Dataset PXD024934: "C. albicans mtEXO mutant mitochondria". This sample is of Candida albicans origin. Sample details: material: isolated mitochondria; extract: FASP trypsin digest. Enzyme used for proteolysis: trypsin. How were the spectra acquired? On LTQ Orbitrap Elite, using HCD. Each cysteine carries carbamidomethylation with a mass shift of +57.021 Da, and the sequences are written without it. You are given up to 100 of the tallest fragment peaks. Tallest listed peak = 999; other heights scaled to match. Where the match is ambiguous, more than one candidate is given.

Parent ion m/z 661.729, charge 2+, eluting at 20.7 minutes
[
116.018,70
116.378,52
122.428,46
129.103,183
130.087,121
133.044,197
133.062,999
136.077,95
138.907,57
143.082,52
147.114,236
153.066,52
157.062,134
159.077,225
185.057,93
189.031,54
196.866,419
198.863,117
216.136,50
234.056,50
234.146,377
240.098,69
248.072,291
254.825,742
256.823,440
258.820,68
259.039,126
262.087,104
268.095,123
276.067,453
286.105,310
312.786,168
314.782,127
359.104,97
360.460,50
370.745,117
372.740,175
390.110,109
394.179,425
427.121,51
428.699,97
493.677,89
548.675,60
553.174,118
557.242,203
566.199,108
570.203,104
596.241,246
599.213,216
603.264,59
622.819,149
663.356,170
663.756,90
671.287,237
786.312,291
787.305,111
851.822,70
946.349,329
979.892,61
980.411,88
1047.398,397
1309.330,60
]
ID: DCTCDNYCSK
How sure: confident
Formula: C49H75N15O22S3
Theoretical neutral mass: 1321.4373 Da
Backbone bonds with an ion: 8 of 9
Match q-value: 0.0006
From protein: DNA-directed RNA polymerase II subunit RPB3 (CAALFM_C405630WA, Q5A462)
Species: Candida albicans
Residues whose order the peaks leave open: D1-C2
Peak annotations: 276.067 -> b2; 394.179 -> y3; 1047.398 -> y8; 234.146 -> y2; 946.349 -> y7; 248.072 -> a2; 786.312 -> y6; 671.287 -> y5; 147.114 -> y1; 557.242 -> y4; 133.044 -> imm C(cam); 129.103 -> y1-H2O; 130.087 -> y1-NH3; 553.174 -> internal CDNY; 390.110 -> internal CDN; 359.104 -> b3-H2O; 136.077 -> imm Y; 216.136 -> y2-H2O